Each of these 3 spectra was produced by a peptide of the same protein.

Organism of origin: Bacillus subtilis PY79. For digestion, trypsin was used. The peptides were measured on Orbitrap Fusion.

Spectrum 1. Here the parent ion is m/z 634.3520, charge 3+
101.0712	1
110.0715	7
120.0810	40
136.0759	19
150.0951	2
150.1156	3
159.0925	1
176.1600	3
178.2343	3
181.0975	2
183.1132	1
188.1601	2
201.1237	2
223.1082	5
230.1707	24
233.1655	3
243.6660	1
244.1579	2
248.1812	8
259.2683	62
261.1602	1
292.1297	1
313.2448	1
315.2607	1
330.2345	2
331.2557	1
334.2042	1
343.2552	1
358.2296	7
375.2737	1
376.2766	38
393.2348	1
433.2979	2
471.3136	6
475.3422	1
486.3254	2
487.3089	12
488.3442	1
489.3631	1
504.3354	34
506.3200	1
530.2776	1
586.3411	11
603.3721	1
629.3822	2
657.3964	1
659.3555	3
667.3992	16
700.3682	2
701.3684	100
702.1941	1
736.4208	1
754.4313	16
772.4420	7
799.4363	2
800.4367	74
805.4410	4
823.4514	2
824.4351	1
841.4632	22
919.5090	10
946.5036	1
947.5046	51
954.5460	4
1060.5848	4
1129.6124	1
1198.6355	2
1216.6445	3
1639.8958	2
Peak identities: 376.2766 -> y1; 504.3354 -> y2; 667.3992 -> y3; 334.2042 -> y3 2+; 754.4313 -> y4; 841.4632 -> y5; 954.5460 -> y6; 358.2296 -> b1; 471.3136 -> b2; 586.3411 -> b3; 701.3684 -> b4; 800.4367 -> b5; 947.5046 -> b6; 1060.5848 -> b7; 486.3254 -> y2-H2O; 487.3089 -> y2-NH3; 244.1579 -> y2-NH3 2+; 736.4208 -> y4-H2O; 823.4514 -> y5-H2O; 824.4351 -> y5-NH3; 1129.6124 -> b8-H2O; 1216.6445 -> b9-H2O; 330.2345 -> a1; 772.4420 -> a5; 919.5090 -> a6; 183.1132 -> int(LS-H2O); 201.1237 -> int(LS); 233.1655 -> int(FL-CO); 261.1602 -> int(FL); 292.1297 -> int(YQ); 101.0712 -> immonium Q; 120.0810 -> immonium F; 136.0759 -> immonium Y; 230.1707 -> tag ion
Top hit: (tmt)-QLDDVFLSSYQK(tmt) [0.99]

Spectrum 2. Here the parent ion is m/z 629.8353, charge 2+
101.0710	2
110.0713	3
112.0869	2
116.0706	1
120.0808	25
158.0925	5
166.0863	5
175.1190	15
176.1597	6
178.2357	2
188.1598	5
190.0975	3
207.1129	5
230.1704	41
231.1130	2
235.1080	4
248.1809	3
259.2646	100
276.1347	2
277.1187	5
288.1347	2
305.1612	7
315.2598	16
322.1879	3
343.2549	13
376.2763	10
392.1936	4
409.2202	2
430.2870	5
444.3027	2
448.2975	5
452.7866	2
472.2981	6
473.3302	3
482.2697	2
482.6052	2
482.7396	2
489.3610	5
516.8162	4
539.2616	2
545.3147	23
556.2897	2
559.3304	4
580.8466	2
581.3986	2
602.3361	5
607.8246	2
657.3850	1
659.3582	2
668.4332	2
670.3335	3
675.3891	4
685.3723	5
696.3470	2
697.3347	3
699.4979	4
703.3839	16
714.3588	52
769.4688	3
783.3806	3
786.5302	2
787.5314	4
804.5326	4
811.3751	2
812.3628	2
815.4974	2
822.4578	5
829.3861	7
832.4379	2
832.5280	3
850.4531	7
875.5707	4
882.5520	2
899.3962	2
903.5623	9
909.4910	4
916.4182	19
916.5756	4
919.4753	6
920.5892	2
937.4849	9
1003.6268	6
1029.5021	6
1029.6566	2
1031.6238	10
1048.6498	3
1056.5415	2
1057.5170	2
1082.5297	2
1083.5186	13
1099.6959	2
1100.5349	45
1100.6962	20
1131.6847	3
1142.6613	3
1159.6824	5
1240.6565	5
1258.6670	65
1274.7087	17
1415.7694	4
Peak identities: 175.1190 -> y1; 322.1879 -> y2; 409.2202 -> y3; 556.2897 -> y4; 714.3588 -> y6; 829.3861 -> y7; 916.4182 -> y8; 343.2549 -> b1; 430.2870 -> b2; 545.3147 -> b3; 602.3361 -> b4; 703.3839 -> b5; 850.4531 -> b6; 937.4849 -> b7; 158.0925 -> y1-NH3; 305.1612 -> y2-NH3; 392.1936 -> y3-NH3; 539.2616 -> y4-NH3; 696.3470 -> y6-H2O; 697.3347 -> y6-NH3; 811.3751 -> y7-H2O; 812.3628 -> y7-NH3; 899.3962 -> y8-NH3; 685.3723 -> b5-H2O; 832.4379 -> b6-H2O; 919.4753 -> b7-H2O; 315.2598 -> a1; 675.3891 -> a5; 822.4578 -> a6; 909.4910 -> a7; 1258.6670 -> precursor; 112.0869 -> immonium R-NH3; 120.0808 -> immonium F; 230.1704 -> tag ion
Top hit: (tmt)-ISDGTFSFR [0.99]

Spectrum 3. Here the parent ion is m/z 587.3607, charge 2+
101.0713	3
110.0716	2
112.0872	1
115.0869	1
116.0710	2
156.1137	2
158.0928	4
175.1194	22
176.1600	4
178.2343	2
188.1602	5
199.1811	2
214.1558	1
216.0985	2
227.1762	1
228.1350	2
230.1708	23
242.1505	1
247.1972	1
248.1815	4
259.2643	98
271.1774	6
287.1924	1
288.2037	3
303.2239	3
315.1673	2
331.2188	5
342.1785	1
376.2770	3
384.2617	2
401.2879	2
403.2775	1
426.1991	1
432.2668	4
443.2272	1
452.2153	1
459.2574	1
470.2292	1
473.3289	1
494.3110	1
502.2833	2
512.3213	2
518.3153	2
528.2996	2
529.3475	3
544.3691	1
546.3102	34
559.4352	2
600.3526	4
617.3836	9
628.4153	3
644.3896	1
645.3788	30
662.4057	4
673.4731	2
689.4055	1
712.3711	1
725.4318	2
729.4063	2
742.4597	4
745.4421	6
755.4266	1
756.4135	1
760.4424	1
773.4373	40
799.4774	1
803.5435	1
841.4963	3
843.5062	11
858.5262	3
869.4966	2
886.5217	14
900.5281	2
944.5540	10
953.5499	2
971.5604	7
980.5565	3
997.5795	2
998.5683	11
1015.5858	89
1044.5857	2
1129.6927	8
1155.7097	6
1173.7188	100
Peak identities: 175.1194 -> y1; 288.2037 -> y2; 401.2879 -> y3; 529.3475 -> y4; 628.4153 -> y5; 742.4597 -> y6; 843.5062 -> y7; 331.2188 -> b1; 432.2668 -> b2; 546.3102 -> b3; 645.3788 -> b4; 773.4373 -> b5; 886.5217 -> b6; 158.0928 -> y1-NH3; 271.1774 -> y2-NH3; 384.2617 -> y3-NH3; 512.3213 -> y4-NH3; 725.4318 -> y6-NH3; 528.2996 -> b3-H2O; 755.4266 -> b5-H2O; 756.4135 -> b5-NH3; 869.4966 -> b6-NH3; 303.2239 -> a1; 518.3153 -> a3; 617.3836 -> a4; 745.4421 -> a5; 858.5262 -> a6; 1173.7188 -> precursor; 315.1673 -> int(TNV); 342.1785 -> int(NVQ); 443.2272 -> int(TNVQ); 101.0713 -> immonium Q; 112.0872 -> immonium R-NH3; 230.1708 -> tag ion
Top hit: (tmt)-TTNVQLLR [0.99]

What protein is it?
Aldose 1-epimerase (galM, P39840).

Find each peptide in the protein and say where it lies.
TTNVQLLR (42-49), ISDGTFSFR (75-83), QLDDVFLSSYQK (228-239).

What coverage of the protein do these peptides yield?
They cover 29 of 325 residues (9%).